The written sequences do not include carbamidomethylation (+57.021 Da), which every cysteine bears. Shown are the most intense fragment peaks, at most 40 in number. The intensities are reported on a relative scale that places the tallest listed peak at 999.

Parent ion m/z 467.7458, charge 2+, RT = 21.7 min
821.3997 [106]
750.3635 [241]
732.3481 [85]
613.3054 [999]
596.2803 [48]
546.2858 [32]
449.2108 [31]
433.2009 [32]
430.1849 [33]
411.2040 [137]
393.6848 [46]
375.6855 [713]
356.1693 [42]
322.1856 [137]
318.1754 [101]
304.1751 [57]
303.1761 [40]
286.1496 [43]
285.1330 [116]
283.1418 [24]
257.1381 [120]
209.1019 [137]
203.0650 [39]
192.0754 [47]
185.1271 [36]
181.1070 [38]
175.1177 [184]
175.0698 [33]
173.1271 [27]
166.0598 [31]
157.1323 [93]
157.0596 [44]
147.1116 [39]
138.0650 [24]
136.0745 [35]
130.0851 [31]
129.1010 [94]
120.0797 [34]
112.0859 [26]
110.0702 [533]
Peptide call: LAHFYQR
Reliability: almost certain, 99%
Molecular formula: C44H63N13O10; Calculated monoisotopic mass: 933.4821 Da; Share of listed intensity explained: 84%; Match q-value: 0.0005; From protein: Aminotransferase (Fjoh_2271, A5FHM8); Protein positions: 76-82; Species: Flavobacterium johnsoniae
Fragment ions:
110.0702 imm H
112.0859 imm R-NH3
120.0797 imm F
136.0745 imm Y
157.1323 a2
175.1177 y1
181.1070 internal AH-CO
185.1271 b2
209.1019 internal AH
257.1381 internal HF-CO
285.1330 internal HF
286.1496 y2-NH3
303.1761 y2
304.1751 b3-H2O
322.1856 b3
356.1693 internal AHF
375.6855 y5++
411.2040 y6++
449.2108 y3-NH3
596.2803 y4-NH3
613.3054 y4
750.3635 y5
821.3997 y6

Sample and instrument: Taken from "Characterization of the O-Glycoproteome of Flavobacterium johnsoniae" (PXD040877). The biological material was derived from Flavobacterium johnsoniae UW101. Digestion protease: trypsin. Instrument: Orbitrap Fusion Lumos.